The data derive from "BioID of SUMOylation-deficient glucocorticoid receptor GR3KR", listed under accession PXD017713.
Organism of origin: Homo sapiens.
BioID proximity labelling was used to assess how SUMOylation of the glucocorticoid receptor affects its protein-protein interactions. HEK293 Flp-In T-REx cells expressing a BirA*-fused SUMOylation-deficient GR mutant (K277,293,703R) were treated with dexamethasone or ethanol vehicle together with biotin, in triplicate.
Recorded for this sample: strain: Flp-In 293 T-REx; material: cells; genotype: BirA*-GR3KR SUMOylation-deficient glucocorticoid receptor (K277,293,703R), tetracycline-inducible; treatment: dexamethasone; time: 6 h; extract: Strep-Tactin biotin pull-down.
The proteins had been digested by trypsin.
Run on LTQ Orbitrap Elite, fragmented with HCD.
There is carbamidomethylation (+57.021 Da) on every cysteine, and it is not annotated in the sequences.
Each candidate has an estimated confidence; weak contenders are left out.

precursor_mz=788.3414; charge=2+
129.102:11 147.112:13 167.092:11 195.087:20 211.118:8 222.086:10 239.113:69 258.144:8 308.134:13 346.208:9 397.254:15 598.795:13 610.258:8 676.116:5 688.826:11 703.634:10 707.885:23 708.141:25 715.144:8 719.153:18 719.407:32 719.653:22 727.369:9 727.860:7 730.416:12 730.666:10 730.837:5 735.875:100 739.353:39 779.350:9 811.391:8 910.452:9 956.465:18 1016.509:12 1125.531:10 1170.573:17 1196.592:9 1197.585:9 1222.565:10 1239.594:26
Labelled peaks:
  147.112 y1 +K
  397.254 y3 +HL
  1170.573 y10
  239.113 b2 +TH
  129.102 y1-H2O
  1239.594 y11-H3PO4
  688.826 y12-H3PO4++
  308.134 b3-H3PO4
  211.118 a2
  739.353 precursor-H3PO4++
Interpretation: THS(+79.97)DVSSEQQHLK - 99%
Mass error: -2.8 ppm
Intensity explained: 33%
Cleavages seen: 4 of 12
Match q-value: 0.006
Protein: Glucocorticoid receptor (NR3C1, P04150)
Measured neutral mass: 1574.668 Da
Stretches of unproven order: T1-H2, D4-Q10, H11-L12